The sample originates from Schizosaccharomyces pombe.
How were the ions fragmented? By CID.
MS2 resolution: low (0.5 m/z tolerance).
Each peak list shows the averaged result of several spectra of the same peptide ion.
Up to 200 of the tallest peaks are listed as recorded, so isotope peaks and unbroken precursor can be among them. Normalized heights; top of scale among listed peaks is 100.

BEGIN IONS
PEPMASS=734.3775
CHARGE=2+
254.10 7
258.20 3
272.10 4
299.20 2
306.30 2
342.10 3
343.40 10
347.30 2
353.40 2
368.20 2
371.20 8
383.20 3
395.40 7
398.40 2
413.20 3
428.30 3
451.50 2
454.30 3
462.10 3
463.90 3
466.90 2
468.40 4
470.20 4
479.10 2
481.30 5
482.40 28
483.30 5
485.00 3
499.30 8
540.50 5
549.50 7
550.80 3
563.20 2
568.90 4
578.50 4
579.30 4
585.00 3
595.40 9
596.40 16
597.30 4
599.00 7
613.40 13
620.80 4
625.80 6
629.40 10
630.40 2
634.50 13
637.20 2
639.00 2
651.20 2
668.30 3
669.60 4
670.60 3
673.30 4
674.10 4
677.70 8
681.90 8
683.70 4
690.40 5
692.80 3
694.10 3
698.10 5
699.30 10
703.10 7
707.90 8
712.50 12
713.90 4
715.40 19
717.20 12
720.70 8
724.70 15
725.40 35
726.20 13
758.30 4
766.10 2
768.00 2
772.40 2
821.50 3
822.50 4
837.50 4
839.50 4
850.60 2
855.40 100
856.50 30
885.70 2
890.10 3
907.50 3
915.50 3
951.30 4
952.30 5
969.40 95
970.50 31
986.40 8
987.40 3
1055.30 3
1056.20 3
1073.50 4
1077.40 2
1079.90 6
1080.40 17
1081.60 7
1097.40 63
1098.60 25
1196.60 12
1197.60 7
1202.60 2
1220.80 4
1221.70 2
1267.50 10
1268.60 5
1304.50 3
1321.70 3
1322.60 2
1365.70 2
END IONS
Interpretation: LSAVQNPEFSFTK
How sure: 99%
Chemical formula: C67H102N16O21
Theoretical neutral mass: 1466.7405 Da
Share of listed intensity explained: 65%
Backbone bonds with an ion: 10 of 12
Taxon: Schizosaccharomyces pombe
Residues the ladder does not order: L1-S2, F11-T12
Assignments:
254.10 → b3-H2O
272.10 → b3
343.40 → a4
371.20 → b4
395.40 → y3
481.30 → b5-H2O
482.40 → y4 or b5-NH3
499.30 → b5
595.40 → b6-H2O
596.40 → b6-NH3
597.30 → b6-NH3 iso1
613.40 → b6
629.40 → y5
630.40 → y5 iso1
634.50 → y11²⁺
725.40 → parent-H2O²⁺
758.30 → y6
821.50 → b8-H2O
837.50 → y7-H2O
839.50 → b8
855.40 → y7
856.50 → y7 iso1
969.40 → y8
970.50 → y8 iso1
986.40 → b9
987.40 → b9 iso1
1073.50 → b10
1080.40 → y9-NH3
1081.60 → y9-NH3 iso1
1097.40 → y9
1098.60 → y9 iso1
1196.60 → y10
1197.60 → y10 iso1
1202.60 → b11-H2O
1267.50 → y11
1268.60 → y11 iso1
1321.70 → b12
1322.60 → b12 iso1